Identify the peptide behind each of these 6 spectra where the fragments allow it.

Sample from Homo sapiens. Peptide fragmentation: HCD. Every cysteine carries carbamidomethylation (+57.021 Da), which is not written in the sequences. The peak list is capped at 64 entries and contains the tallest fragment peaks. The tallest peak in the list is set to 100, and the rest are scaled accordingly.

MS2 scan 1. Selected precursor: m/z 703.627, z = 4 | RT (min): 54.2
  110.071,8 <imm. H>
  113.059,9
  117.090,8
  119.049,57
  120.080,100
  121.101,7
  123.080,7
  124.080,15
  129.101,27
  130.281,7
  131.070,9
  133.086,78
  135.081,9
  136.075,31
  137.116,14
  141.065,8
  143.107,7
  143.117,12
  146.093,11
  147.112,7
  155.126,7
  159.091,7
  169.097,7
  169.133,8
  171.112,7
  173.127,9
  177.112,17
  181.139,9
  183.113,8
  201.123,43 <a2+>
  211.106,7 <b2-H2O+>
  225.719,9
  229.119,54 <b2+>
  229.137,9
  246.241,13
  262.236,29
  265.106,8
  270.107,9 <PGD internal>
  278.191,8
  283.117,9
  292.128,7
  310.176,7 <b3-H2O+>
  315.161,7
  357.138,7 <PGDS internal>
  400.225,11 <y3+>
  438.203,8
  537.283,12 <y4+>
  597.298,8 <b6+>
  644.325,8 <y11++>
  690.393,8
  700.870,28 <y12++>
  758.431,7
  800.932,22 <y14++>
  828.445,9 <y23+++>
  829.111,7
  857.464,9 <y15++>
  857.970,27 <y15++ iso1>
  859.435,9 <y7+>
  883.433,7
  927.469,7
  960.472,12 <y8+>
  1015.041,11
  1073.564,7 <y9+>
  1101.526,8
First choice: EVVPGDSVNSLLSILDVITGHQHPQR as its M+1 isotope
Conf.: 80%
Alternatives: EVVPGDSVN(+0.98)SLLSILDVITGHQHPQR, probability 10%
The extra dalton could be deamidation or an isotope peak.
From protein: Patatin-like phospholipase domain-containing protein 6 (PNPLA6, Q8IY17) | Observed mass: 2810.479 Da (M+1 peak)

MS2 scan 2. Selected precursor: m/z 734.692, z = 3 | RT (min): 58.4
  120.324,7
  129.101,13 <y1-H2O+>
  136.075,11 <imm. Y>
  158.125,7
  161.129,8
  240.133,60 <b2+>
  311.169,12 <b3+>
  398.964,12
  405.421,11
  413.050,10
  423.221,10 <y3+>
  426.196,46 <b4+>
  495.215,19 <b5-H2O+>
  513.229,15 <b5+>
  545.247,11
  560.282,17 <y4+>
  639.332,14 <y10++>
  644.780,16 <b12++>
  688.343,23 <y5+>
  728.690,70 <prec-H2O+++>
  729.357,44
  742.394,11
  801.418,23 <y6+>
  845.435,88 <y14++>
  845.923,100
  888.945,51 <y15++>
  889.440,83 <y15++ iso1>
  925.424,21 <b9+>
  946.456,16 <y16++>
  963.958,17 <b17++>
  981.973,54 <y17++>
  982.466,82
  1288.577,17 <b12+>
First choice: (-17.03)-QKADSPSIDYAELLQHFEK
Conf.: 99%
Alternatives: -
Bonds covered: 11 of 18 | From protein: Protein VAC14 homolog (VAC14, Q08AM6) | Observed mass: 2201.054 Da | Order not shown by the fragments: Q1-K2, P6-D9, Y10-E12, E18-K19

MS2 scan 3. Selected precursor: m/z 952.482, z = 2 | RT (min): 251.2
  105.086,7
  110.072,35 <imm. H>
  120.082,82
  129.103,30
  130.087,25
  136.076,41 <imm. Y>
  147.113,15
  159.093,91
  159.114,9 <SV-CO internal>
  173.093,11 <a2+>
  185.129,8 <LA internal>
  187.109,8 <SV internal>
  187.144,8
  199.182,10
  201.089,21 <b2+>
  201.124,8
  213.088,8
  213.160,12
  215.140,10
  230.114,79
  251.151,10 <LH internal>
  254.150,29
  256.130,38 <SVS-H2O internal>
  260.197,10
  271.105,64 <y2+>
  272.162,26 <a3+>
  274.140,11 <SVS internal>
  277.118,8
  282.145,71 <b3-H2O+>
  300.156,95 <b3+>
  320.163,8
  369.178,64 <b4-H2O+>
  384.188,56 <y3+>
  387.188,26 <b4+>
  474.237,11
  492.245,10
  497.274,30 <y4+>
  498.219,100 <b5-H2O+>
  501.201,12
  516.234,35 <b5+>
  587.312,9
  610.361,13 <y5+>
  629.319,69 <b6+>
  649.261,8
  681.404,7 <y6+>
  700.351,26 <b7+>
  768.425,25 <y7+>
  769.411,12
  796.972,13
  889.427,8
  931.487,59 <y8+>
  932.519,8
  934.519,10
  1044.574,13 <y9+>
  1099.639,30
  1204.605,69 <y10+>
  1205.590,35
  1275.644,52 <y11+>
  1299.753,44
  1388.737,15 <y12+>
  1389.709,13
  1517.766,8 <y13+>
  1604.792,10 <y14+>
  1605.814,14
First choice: (+42.01)-ASVSELACIYSALILHD
Conf.: 99%
Alternatives: -
Bonds covered: 14 of 16 | From protein: Large ribosomal subunit protein P1 (RPLP1, P05386) | Observed mass: 1902.949 Da | Order not shown by the fragments: A1-S2, H16-D17

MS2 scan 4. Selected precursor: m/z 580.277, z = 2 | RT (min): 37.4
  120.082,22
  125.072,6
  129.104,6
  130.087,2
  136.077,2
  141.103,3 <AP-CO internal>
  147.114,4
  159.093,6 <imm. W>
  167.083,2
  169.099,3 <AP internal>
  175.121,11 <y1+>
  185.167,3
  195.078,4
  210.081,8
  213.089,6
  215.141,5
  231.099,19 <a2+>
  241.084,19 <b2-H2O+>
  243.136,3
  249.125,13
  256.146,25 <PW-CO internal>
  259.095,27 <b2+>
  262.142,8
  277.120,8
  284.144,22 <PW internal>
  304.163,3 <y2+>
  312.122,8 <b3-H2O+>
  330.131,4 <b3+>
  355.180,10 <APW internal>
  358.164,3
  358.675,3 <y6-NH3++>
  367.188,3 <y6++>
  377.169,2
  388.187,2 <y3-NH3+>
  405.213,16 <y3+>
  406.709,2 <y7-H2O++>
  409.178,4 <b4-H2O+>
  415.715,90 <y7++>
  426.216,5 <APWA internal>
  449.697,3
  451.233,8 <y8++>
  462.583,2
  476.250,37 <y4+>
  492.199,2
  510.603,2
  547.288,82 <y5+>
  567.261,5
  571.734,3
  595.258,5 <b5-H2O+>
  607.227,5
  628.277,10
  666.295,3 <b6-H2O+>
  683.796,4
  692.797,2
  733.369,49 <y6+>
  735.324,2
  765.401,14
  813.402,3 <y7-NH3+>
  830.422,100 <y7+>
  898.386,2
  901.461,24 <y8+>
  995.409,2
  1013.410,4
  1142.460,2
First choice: EEAPWAATER
Conf.: 99%
Alternatives: -
Bonds covered: 8 of 9 | From protein: Malonyl-CoA-acyl carrier protein transacylase, mitochondrial (MCAT, Q8IVS2) | Observed mass: 1158.539 Da | Order not shown by the fragments: none

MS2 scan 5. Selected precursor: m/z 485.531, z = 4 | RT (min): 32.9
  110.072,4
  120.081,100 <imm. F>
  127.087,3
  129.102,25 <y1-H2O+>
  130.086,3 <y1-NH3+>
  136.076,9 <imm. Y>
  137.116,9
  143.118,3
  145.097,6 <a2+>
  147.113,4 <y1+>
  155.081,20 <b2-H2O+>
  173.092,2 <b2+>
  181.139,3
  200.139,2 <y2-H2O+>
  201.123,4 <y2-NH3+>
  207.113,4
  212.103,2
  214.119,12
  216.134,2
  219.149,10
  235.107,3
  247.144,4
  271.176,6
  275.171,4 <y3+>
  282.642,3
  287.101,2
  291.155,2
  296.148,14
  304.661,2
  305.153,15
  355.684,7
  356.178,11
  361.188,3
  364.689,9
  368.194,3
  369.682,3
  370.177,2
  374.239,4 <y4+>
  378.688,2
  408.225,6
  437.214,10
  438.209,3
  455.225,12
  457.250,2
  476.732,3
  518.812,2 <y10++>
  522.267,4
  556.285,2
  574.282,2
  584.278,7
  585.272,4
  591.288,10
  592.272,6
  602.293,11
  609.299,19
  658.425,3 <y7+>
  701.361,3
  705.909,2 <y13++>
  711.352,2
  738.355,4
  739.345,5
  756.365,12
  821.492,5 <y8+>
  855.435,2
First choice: ATDLKNLFSKYGKVVGAK
Conf.: 90%
Alternatives: -
Bonds covered: 8 of 17 | Observed mass: 1938.095 Da | Order not shown by the fragments: A1-T2, D3-K5, N6-F8, S9-K10, G12-V14, G16-A17

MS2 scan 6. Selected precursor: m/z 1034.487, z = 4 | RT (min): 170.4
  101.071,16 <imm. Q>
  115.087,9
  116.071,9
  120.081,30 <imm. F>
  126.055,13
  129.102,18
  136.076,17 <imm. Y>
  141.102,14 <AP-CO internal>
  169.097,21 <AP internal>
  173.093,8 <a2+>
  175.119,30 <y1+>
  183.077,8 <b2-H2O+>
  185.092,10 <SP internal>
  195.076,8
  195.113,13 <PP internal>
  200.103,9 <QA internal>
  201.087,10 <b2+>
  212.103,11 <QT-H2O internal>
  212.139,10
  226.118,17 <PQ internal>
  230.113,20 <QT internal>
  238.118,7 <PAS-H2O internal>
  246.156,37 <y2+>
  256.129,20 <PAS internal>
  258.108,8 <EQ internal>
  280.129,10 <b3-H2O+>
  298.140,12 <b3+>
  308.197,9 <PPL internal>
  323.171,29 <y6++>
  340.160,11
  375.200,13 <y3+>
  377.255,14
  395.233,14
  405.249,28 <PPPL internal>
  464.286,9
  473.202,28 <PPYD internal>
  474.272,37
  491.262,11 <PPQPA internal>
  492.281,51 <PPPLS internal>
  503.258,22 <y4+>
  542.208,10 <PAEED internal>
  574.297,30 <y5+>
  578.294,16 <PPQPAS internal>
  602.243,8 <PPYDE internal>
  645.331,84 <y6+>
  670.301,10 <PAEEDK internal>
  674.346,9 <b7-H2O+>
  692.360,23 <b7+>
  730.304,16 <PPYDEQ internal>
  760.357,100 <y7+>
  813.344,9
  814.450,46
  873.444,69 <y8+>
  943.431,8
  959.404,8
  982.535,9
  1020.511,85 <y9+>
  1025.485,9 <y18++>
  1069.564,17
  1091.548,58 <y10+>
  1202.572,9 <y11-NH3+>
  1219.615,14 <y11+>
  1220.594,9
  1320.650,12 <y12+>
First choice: EAPPPLSPPQPASPAEEDKM(+15.99)PPYDEQTQAFIDAAQEAR
Conf.: 90%
Alternatives: -
Bonds covered: 16 of 37 | From protein: Glucosidase 2 subunit beta (PRKCSH, P14314) | Observed mass: 4133.919 Da | Order not shown by the fragments: E1-A2, P4-S7, P8-M20, P21-Q26